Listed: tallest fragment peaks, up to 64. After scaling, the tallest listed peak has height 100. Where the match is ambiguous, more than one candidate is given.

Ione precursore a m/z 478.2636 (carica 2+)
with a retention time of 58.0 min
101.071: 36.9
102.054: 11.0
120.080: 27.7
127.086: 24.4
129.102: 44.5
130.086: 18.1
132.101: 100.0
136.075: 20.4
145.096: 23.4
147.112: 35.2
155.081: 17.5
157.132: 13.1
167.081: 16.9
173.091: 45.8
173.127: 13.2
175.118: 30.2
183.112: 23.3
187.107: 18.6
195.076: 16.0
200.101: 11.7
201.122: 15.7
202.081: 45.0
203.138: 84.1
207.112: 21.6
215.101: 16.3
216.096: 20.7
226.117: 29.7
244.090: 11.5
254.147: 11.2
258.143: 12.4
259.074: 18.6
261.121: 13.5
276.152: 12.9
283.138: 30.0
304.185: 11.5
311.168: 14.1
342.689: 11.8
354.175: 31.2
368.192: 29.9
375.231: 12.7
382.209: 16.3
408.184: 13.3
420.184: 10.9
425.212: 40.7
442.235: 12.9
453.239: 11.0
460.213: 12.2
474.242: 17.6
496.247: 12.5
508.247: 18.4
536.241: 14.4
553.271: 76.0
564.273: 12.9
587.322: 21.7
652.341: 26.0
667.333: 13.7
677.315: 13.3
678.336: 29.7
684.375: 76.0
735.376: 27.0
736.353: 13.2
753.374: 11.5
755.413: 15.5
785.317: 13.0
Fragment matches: 132.10 y1, 203.14 y2, 304.19 y3, 155.08 b2, 283.14 b3, 354.18 b4, 425.21 b5, 553.27 b6, 652.34 b7, 408.18 b5-NH3, 536.24 b6-NH3, 735.38 b8-H2O, 736.35 b8-NH3, 127.09 a2, 368.19 PQAA internal, 496.25 PQAAQ internal, 101.07 Q immonium
Leading candidate: GPQAAQVTAL - 99%
Chemical formula: C41H70N12O14
Precursor error: -0.8 ppm
Share of listed intensity explained: 38%
Source protein: Cold shock-like protein CspA (cspA, Q9KN00)
Protein positions: 61-70
Organism: Vibrio cholerae
Precursor neutral mass: 954.513 Da

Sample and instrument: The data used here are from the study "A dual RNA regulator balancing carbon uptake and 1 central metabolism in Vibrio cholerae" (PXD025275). The sample originates from Vibrio cholerae O1 biovar El Tor str. N16961. Conditions of this sample: material: cell lysate immunoprecipitate; genotype: wild type with SPA-tagged vcdP over-expression plasmid; treatment: anti-FLAG pull-down; medium: LB; time: mid-log phase. enzyme=trypsin. Instrument used: Q Exactive Plus. Fragmentation used: HCD.